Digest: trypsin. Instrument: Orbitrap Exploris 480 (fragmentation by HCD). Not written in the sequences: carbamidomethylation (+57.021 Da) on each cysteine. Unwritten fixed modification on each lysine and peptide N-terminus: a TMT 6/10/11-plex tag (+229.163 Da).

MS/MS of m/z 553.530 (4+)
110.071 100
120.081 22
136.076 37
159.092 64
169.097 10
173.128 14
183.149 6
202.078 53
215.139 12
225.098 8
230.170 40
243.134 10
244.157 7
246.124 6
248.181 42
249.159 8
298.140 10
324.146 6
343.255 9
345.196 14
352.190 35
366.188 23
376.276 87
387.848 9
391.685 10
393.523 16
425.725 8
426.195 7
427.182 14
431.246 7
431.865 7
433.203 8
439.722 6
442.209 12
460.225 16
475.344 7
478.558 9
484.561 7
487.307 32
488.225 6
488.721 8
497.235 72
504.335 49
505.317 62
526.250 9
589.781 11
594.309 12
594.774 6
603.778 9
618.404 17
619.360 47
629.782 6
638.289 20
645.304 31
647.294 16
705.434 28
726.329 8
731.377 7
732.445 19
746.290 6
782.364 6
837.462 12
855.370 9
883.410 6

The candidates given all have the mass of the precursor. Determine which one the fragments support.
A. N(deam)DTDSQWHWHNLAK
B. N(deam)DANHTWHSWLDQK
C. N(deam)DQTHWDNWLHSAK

Pick B, N(deam)DANHTWHSWLDQK.

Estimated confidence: secure
Marked peaks: {"immonium H": 110.071, "immonium W": 159.092, "int(HS)": 225.098, "cleaved tag": 230.170, "y2-NH3 2+": 244.157, "int(WH)": 324.146, "b1": 345.196, "y1": 376.276, "b5 2+": 391.685, "b9 3+": 431.865, "b6-H2O 2+": 433.203, "b6 2+": 442.209, "b2": 460.225, "y2-NH3": 487.307, "y2": 504.335, "b8-H2O 2+": 594.774, "b8 2+": 603.778, "y3": 619.360, "b9-H2O 2+": 638.289, "b4": 645.304, "b9 2+": 647.294, "y4": 732.445, "b5": 782.364, "b6": 883.410}